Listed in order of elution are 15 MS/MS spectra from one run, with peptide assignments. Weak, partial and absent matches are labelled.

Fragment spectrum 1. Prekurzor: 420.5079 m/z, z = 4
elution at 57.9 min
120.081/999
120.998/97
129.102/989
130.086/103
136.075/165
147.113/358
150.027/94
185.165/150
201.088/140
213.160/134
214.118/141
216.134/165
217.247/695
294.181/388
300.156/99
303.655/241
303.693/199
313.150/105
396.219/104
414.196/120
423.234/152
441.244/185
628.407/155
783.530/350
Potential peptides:
* AEVNVAPSKPITILVK: 90%
Annotation:
ion	m/z
y1-H2O	129.102
y1-NH3	130.086
y1	147.113
b2	201.088
b3	300.156
b4	414.196
y7	783.530

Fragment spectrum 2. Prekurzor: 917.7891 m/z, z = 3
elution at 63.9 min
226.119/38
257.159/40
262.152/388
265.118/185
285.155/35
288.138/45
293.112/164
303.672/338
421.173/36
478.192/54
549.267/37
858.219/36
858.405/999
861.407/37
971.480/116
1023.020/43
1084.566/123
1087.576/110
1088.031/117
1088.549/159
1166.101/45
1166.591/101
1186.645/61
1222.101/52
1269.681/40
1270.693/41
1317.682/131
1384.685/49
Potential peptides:
* YEQGVMVSMVDKDGKLIPQQGADSR: 90%
Annotation:
ion	m/z
int PQ	226.119
y2	262.152
a2	265.118
int QGV	285.155
int GVM	288.138
b2	293.112
b3	421.173
b4	478.192
y8	858.405
y9	971.480
y10	1084.566
y20++	1088.031
y22++	1166.101
y12	1269.681
y12 iso1	1270.693

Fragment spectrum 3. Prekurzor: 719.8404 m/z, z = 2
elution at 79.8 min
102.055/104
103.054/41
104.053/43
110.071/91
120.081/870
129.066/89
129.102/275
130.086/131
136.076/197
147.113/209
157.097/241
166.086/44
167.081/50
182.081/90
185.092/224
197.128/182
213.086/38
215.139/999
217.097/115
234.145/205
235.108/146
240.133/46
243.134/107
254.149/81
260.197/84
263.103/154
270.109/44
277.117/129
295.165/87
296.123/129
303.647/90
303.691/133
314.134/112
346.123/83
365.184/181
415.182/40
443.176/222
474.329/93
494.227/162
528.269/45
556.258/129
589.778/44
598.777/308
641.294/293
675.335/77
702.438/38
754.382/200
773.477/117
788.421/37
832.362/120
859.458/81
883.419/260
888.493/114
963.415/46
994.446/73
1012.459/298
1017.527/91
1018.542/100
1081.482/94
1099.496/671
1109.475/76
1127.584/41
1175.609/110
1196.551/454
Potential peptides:
* EIPSEELFEMSK: 99%
Annotation:
ion	m/z
a1	102.055
imm M	104.053
imm F	120.081
y1-H2O	129.102
y1-NH3	130.086
y1	147.113
int PS-CO	157.097
int PS-H2O	167.081
int PS	185.092
a2	215.139
y2	234.145
b2	243.134
int FE	277.117
int PSE-H2O	296.123
int PSE	314.134
int SEE	346.123
y3	365.184
int PSEE	443.176
y4	494.227
a5	528.269
b5	556.258
y10-H2O++	589.778
y10++	598.777
y5	641.294
y6	754.382
y7	883.419
y8-H2O	994.446
y8	1012.459
y9-H2O	1081.482
y9	1099.496
y10	1196.551
Likely also present: FDGTEDAVETIIK/2 at m/z 719.36, with y2 260.197, b2 263.103, y4 474.329, y6 702.438, y7 773.477, y11 1175.609

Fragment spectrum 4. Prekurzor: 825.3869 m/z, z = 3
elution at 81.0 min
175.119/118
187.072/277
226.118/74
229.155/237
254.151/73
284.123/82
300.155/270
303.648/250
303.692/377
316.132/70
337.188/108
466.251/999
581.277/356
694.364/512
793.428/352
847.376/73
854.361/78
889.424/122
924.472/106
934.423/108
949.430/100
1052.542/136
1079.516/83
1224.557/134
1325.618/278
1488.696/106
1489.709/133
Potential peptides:
* EGLM[Oxidation]TTIH[Oxidation]AYTGDQMVLDGPHR: 75%
* EGLM[Oxidation]TTIHAYTGDQM[Oxidation]VLDGPHR: 20%
Annotation (best match):
ion	m/z
y1	175.119
b2	187.072
b3	300.155
y4	466.251
y5	581.277
y6	694.364
y7	793.428
y8	924.472
y9	1052.542
y11	1224.557
y12	1325.618
y13	1488.696
y13 iso1	1489.709

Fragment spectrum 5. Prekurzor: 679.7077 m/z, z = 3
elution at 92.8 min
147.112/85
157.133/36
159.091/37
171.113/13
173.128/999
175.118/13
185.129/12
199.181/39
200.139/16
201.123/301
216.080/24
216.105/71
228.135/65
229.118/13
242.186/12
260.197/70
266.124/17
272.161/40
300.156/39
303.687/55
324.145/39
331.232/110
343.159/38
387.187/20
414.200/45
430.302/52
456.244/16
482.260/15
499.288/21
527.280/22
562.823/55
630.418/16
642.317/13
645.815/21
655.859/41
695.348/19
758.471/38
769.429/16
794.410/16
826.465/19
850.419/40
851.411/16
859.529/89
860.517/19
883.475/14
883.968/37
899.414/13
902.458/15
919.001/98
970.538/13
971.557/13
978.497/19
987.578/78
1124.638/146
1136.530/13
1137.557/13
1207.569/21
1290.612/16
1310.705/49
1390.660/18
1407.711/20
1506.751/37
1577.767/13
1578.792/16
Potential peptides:
* SLADLNLWHQTGATVVALK: 99%
Annotation:
ion	m/z
y1	147.112
int LA-CO	157.133
imm W	159.091
int VA	171.113
a2	173.128
int LA	185.129
int LN-CO	200.139
b2	201.123
int LN	228.135
int DL	229.118
y2-H2O	242.186
y2	260.197
int HQ	266.124
b3	272.161
int LAD	300.156
int WH	324.145
y3	331.232
int DLN	343.159
b4	387.187
int ADLN	414.200
y4	430.302
int DLNL	456.244
b5-H2O	482.260
y11++	562.823
y6	630.418
y12++	655.859
b13-H2O++	695.348
y8	758.471
y14++	769.429
y9	859.529
y16++	883.475
y17++	919.001
y10	987.578
y11	1124.638
y12	1310.705
b13-NH3	1390.660
b13	1407.711

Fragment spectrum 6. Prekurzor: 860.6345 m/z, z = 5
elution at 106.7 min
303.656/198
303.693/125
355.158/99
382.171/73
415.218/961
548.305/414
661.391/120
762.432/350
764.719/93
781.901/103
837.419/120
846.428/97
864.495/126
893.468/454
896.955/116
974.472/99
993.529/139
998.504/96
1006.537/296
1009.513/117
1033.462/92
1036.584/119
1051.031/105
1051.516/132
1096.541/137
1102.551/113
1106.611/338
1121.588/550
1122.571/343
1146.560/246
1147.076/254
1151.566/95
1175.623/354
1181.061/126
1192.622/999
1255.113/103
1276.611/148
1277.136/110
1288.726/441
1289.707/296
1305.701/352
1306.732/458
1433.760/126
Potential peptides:
* VAYENTHFALENGFRPVVGTTGFTQEQIADLMTLSADKK: 90%
Annotation:
ion	m/z
y5	548.305
y6	661.391
y7	762.432
y14++	781.901
y15-NH3++	837.419
y8	893.468
y18++	998.504
b9	1033.462
b19++	1051.516
y10	1121.588
b10	1146.560
b22++	1181.061
y11	1192.622
y12	1305.701
y13	1433.760

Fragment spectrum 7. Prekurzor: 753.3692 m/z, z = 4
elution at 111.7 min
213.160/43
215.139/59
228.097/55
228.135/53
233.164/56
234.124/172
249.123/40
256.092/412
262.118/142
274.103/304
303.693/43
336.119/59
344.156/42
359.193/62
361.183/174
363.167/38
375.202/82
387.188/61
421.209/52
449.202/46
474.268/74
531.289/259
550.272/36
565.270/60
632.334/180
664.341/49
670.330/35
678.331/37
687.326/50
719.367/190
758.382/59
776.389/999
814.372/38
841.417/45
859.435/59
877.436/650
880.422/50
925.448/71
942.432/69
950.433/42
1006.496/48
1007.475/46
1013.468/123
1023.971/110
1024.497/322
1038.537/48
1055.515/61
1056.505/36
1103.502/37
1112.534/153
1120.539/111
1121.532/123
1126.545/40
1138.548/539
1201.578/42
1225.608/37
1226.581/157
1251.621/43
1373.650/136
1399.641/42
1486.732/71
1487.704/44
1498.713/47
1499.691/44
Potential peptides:
* GSEIGDYIVEHQAVNFINFTGSTGIGER: 99%
Annotation:
ion	m/z
int IV	213.160
int IN	228.135
int NF-CO	234.124
int FT	249.123
b3-H2O	256.092
int NF	262.118
b3	274.103
int GDY	336.119
y3-NH3	344.156
a4	359.193
y3	361.183
int NFT	363.167
int NFI	375.202
b4	387.188
int IGDY	449.202
y4	474.268
y5	531.289
y6	632.334
y7	719.367
y8-H2O	758.382
y8	776.389
y9-H2O	859.435
y9	877.436
b16++	880.422
y10-H2O	1006.496
y10-NH3	1007.475
y10	1024.497
y11-H2O	1120.539
y11-NH3	1121.532
y11	1138.548
y12	1251.621
b13	1399.641
b14	1498.713

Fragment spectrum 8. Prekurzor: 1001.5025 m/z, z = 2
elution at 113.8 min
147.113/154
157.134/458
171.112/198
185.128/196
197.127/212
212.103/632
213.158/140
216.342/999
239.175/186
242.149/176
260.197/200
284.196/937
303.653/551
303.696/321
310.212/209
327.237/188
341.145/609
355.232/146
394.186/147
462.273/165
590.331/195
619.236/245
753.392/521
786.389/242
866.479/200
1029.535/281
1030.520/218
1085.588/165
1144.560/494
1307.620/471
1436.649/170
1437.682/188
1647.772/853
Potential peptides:
* IGLAPNEYDYLYQAMLK: 99%
Annotation:
ion	m/z
y1	147.113
int LA-CO	157.134
b2	171.112
int LA	185.128
int PN	212.103
int GLA	242.149
y2	260.197
b3	284.196
a4	327.237
int PNE	341.145
b4	355.232
y4	462.273
y5	590.331
int PNEYD	619.236
y6	753.392
y7	866.479
y8	1029.535
y9	1144.560
y10	1307.620
y11	1436.649
y13	1647.772

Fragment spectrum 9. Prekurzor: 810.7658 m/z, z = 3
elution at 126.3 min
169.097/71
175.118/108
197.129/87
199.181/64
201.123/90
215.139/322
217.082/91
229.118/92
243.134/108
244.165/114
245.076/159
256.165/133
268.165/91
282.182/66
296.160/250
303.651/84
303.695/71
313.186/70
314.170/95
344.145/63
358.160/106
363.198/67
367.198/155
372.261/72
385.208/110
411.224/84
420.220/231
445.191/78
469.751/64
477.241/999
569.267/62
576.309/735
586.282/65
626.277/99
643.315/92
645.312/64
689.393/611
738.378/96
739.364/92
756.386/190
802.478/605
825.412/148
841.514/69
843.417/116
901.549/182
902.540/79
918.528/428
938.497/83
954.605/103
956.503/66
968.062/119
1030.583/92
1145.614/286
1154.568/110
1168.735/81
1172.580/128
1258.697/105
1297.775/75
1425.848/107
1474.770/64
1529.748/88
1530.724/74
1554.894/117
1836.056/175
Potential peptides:
* QALSDAGLSLSEIDEVILVGGSTR: 99%
Annotation:
ion	m/z
y1	175.118
int LS	201.123
int SE	217.082
int ID	229.118
int DE	245.076
b3-NH3	296.160
b3	313.186
int DEV	344.145
int EID	358.160
y3	363.198
y4	420.220
int SEID	445.191
y5	477.241
y6	576.309
b6	586.282
b7-NH3	626.277
y7	689.393
b8-H2O	738.378
b8-NH3	739.364
b8	756.386
y8	802.478
b9-H2O	825.412
b9	843.417
y9	901.549
b10-H2O	938.497
b10	956.503
y10	1030.583
y11	1145.614
b12-H2O	1154.568
b12	1172.580
y12	1258.697
y14	1474.770
Likely also present: EIAAIVPALEQETILNLLEKPK/3 at m/z 811.47, with b2 243.134, y2 244.165, b3 314.170, y3 372.261, b4 385.208, y7 841.514, y10 1168.735, y11 1297.775, y16 1836.056

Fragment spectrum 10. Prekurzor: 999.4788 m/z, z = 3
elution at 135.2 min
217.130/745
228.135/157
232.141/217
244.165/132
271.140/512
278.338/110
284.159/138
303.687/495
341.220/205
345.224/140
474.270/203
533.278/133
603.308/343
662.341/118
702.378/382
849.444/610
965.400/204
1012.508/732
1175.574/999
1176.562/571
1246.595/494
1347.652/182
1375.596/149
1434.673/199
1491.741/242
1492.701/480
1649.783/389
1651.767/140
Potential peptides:
* AAQYVEDGMIVGLGTGSTAYYFVEEIGR: 99%
Annotation:
ion	m/z
int GLG	228.135
y2	232.141
b3	271.140
y3	345.224
y4	474.270
b5	533.278
y5	603.308
y6	702.378
y7	849.444
b9	965.400
y8	1012.508
y9	1175.574
y10	1246.595
b13	1347.652
y12	1434.673
b17	1649.783

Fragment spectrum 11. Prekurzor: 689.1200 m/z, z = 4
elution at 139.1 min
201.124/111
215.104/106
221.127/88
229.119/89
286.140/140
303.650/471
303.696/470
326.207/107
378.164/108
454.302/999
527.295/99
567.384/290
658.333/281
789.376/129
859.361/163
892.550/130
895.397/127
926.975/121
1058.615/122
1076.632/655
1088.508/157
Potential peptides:
* NKGVQMMLDAVVDYLPSPLDIPPIK: 90%
Annotation:
ion	m/z
int LD-CO	201.124
int VD	215.104
int LD	229.119
int DAV	286.140
int VDY	378.164
y4	454.302
b5	527.295
y5	567.384
b6	658.333
b7	789.376
y8	892.550
y10-H2O	1058.615
y10	1076.632
b10	1088.508

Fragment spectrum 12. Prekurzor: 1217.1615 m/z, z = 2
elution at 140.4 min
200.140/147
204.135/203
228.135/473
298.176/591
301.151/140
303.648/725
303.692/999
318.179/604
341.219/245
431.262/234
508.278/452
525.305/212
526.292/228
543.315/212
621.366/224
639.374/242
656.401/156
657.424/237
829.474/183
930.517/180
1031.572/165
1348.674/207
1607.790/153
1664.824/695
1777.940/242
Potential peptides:
* TTLLNIIGGLDQYTTGDLLINGK: 90%
Annotation:
ion	m/z
int LN-CO	200.140
y2	204.135
int LN	228.135
b3-H2O	298.176
y3-NH3	301.151
y3	318.179
int LLN	341.219
y4	431.262
b5-H2O	525.305
b5-NH3	526.292
b5	543.315
b6-NH3	639.374
b6	656.401
y6	657.424
y8	829.474
y9	930.517
y10	1031.572
y17	1777.940

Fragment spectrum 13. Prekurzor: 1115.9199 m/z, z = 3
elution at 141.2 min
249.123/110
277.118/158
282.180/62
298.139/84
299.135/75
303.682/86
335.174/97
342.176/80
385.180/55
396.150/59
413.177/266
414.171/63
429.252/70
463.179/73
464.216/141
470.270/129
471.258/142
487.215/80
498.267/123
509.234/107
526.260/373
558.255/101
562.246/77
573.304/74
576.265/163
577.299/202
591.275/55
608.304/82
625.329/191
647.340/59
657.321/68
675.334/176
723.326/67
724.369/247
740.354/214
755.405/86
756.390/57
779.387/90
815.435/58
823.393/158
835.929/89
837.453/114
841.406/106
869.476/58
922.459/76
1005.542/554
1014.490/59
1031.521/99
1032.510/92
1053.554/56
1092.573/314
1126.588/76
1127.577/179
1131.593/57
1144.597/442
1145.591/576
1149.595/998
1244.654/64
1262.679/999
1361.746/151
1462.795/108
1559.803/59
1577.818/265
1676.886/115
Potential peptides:
* EFIDAVKNNIPSNNLVDTVIGSPALFLEGMK: 99%
Annotation:
ion	m/z
a2	249.123
b2	277.118
int PAL	282.180
int PSN	299.135
y3	335.174
int NNI	342.176
int PSNN	413.177
y4	464.216
int KNNI	470.270
b4-H2O	487.215
int PSNNL	526.260
b5-H2O	558.255
b5	576.265
y5	577.299
int PSNNLV	625.329
a6	647.340
b6-H2O	657.321
b6	675.334
y6	724.369
y7	837.453
y9	1005.542
b9-NH3	1014.490
b9	1031.521
y10	1092.573
b10-H2O	1126.588
b21++	1127.577
y11-H2O	1131.593
b10	1144.597
b10 iso1	1145.591
y11	1149.595
y12	1262.679
y13	1361.746
y14	1462.795
y15-H2O	1559.803
y15	1577.818
y16	1676.886

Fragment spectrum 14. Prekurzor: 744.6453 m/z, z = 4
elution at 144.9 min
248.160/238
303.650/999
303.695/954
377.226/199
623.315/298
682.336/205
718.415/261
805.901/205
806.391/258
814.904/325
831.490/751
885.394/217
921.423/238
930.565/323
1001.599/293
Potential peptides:
* QKGEQLRLEDLC[Carbamidomethyl]ASFQAAVLDILMVK: 60%
* something else: 40%
Annotation:
ion	m/z
y3	377.226
y6	718.415
b14-H2O++	805.901
b14-NH3++	806.391
b14++	814.904
y7	831.490
y8	930.565
y9	1001.599

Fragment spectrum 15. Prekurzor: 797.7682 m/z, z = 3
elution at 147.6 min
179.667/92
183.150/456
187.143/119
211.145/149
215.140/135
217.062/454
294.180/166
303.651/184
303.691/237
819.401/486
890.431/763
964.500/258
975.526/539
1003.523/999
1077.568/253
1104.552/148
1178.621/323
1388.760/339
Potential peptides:
* ERGITFDALPITLEEFVEAIK: 90%
Annotation:
ion	m/z
int LP-CO	183.150
int LP	211.145
b7	819.401
b8	890.431
y8	964.500
a9	975.526
b9	1003.523
y9	1077.568
y10	1178.621
y12	1388.760

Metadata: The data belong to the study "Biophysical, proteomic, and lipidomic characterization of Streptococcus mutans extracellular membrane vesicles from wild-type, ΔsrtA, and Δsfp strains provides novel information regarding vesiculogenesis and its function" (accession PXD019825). Sample origin: Streptococcus mutans serotype C. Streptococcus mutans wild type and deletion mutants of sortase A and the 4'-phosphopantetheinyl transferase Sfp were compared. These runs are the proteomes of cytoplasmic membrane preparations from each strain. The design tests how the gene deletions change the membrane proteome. Recorded for this sample: material: cytoplasmic membrane; medium: Terleckyj defined medium; genotype: wild type. Peptides were generated by digestion with trypsin. Analysis was carried out on Q Exactive HF.